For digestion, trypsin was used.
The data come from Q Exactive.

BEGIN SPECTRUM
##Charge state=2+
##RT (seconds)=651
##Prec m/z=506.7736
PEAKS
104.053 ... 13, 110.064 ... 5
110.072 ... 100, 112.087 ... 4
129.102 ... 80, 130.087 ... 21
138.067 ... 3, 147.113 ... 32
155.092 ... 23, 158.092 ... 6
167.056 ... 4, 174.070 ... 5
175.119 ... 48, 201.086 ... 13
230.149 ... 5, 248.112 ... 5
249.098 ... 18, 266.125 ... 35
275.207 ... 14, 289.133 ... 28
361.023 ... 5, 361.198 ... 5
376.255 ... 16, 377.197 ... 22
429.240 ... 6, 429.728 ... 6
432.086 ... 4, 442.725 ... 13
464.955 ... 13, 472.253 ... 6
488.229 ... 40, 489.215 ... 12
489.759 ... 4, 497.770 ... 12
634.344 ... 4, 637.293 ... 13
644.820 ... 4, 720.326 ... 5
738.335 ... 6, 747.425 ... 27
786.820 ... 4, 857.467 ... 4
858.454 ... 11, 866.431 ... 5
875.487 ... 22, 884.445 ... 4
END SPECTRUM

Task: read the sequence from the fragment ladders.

The precursor ion (m/z 506.7736, charge 2+) has a neutral mass of 1011.533 Da.

y ladder (C-terminus first), start = water + proton (19.018):
y1 147.113: +128.095 = K
y2 275.207: +128.094 = K
y3 376.255: +101.048 = T
y5 634.344: +258.089 = maybe E + E
y6 747.425: +113.081 = L/I
y7 875.487: +128.062 = Q
From: last y ion; to: whole peptide (MH+); difference: 137.05 = H

Reading the b ions from the N-terminus, with a proton (1.007) as the start:
b2 266.125: +265.118 = tentatively H + Q, order unknown
b? 637.293: +371.168 = an unresolved gap
b? 738.335: +101.042 = T
b? 866.431: +128.096 = K
Subtract the last b ion from the whole peptide (MH+, less water): 128.10 = K

Reading, N- to C-terminus: HQL[258.089]TKK (unresolved stretches are given as masses). L stands for leucine or isoleucine, which have the same mass.

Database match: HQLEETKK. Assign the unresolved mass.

258.089 Da is EE, whose residues add up to 258.085.
Total: 1011.535 Da calculated, 1011.533 Da from the precursor.

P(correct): 99%
Identified fragments:
  110.072 Imm-H
  129.102 y(1)-H2O
  130.087 y(1)-NH3
  147.113 y(1)
  230.149 internal TK
  248.112 b(2)-H2O
  249.098 b(2)-NH3
  266.125 b(2)
  275.207 y(2)
  361.198 b(3)-H2O
  376.255 y(3)
  429.240 y(7)-H2O++
  429.728 y(7)-NH3++
  497.770 prec-H2O++
  634.344 y(5)
  637.293 b(5)
  720.326 b(6)-H2O
  738.335 b(6)
  747.425 y(6)
  857.467 y(7)-H2O
  858.454 y(7)-NH3
  866.431 b(7)
  875.487 y(7)